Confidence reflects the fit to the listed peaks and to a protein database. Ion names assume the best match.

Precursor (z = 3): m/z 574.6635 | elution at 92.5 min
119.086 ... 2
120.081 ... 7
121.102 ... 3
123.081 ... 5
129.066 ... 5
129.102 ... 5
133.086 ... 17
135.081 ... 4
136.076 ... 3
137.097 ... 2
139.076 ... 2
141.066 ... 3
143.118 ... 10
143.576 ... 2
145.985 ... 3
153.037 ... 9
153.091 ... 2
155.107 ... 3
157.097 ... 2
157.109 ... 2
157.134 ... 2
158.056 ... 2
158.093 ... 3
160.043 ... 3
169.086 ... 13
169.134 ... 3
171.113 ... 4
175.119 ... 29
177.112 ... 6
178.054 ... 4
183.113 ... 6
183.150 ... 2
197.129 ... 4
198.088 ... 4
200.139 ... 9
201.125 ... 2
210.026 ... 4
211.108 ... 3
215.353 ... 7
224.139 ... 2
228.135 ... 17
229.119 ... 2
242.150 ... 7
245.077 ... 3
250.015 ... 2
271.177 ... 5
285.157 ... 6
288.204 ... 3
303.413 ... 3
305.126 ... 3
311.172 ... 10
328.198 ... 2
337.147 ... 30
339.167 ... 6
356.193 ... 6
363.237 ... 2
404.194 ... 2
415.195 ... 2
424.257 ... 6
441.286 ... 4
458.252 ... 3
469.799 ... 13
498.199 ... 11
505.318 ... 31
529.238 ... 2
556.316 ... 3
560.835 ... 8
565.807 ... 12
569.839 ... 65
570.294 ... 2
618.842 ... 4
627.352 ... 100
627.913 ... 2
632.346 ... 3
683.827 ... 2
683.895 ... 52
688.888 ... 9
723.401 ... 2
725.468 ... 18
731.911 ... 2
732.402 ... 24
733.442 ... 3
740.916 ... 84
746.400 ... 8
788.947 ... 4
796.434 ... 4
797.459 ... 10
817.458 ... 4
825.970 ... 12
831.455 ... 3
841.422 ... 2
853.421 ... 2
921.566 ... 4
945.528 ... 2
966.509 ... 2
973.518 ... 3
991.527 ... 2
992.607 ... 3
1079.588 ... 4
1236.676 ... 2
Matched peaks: 175.12: y1 +R, 288.20: y2 +L, 725.47: y6, 363.24: y6²⁺, 441.29: y7²⁺ +R, 469.80: y8²⁺ +G, 505.32: y9²⁺ +A, 569.84: y10²⁺ +E, 627.35: y11²⁺ +D, 683.90: y12²⁺ +L, 740.92: y13²⁺ +N, 797.46: y14²⁺ +L, 825.97: y15²⁺ +G, 129.07: b2 +AG, 242.15: b3 +L, 356.19: b4 +N, 157.11: y1-H2O, 158.09: y1-NH3, 271.18: y2-NH3, 921.57: y8-NH3, 992.61: y9-NH3, 560.84: y10-H2O²⁺, 1236.68: y11-NH3, 618.84: y11-NH3²⁺, 731.91: y13-H2O²⁺, 732.40: y13-NH3²⁺, 788.95: y14-NH3²⁺, 817.46: y15-NH3²⁺, 224.14: b3-H2O, 339.17: b4-NH3, 328.20: a4, 143.12: int GL-CO, 171.11: int GL, 200.14: int LN-CO, 201.13: int LD-CO, 228.14: int LN, 229.12: int LD, 245.08: int DE, 285.16: int GLN
Call: AGLNLDEAGRPNLILR - 99%
PTMs: none
Elemental formula: C74H128N24O23
Mass error: +5.9 ppm
Backbone bonds with an ion: 12 of 15
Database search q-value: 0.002

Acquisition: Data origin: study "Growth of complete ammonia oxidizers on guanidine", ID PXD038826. Taxon: Candidatus Nitrospira inopinata. The peptides result from digestion with trypsin. These are HCD spectra acquired on Q Exactive HF.